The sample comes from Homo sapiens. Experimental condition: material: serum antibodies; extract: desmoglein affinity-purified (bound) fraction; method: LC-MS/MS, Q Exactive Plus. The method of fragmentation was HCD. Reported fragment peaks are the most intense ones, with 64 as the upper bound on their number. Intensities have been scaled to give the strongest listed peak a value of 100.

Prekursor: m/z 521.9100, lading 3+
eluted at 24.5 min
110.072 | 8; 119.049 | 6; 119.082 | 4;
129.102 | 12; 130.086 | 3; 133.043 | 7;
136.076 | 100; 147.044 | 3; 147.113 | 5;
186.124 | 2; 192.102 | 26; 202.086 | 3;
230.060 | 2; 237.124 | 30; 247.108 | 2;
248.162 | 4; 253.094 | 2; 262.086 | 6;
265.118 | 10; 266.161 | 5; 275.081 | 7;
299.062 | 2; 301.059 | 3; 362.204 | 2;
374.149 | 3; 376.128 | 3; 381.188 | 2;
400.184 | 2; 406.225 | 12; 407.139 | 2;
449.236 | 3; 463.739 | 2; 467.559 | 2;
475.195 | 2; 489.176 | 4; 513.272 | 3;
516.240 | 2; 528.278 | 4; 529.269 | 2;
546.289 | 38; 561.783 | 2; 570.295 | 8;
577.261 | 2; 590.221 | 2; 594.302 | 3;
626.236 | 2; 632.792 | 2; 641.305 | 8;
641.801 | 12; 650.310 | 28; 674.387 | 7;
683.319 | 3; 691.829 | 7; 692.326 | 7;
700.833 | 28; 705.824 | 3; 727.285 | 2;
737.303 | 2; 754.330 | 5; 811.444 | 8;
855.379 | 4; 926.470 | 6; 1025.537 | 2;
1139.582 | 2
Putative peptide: YTC(+57.02)NVDHKPSNTK
Assignment confidence: 99%
Theoretical neutral mass: 1562.7147 Da | Observed mass: 1562.708 Da | Order not shown by the fragments: none
Fragment matches: 110.072 = imm. H | 129.102 = y1-H2O | 130.086 = y1-NH3 | 133.043 = imm. C(cam) | 136.076 = imm. Y | 147.113 = y1 | 237.124 = a2 | 247.108 = b2-H2O | 248.162 = y2 | 253.094 = internal DH | 262.086 = internal TC(+57.02) | 265.118 = b2 | 266.161 = internal HK | 275.081 = internal C(+57.02)N | 362.204 = y3 | 374.149 = internal C(+57.02)NV | 376.128 = internal TC(+57.02)N | 381.188 = internal DHK | 400.184 = internal PSNT | 406.225 = y7²⁺ | 407.139 = b3-H2O | 449.236 = y4 | 463.739 = y8²⁺ | 467.559 = y12³⁺ | 475.195 = internal TC(+57.02)NV | 489.176 = internal C(+57.02)NVD | 513.272 = y9²⁺ | 516.240 = prec-NH3³⁺ | 528.278 = y5-H2O | 546.289 = y5 | 561.783 = y10-NH3²⁺ | 570.295 = y10²⁺ | 641.305 = y11-H2O²⁺ | 641.801 = y11-NH3²⁺ | 650.310 = y11²⁺ | 674.387 = y6 | 691.829 = y12-H2O²⁺ | 692.326 = y12-NH3²⁺ | 700.833 = y12²⁺ | 811.444 = y7 | 926.470 = y8 | 1025.537 = y9 | 1139.582 = y10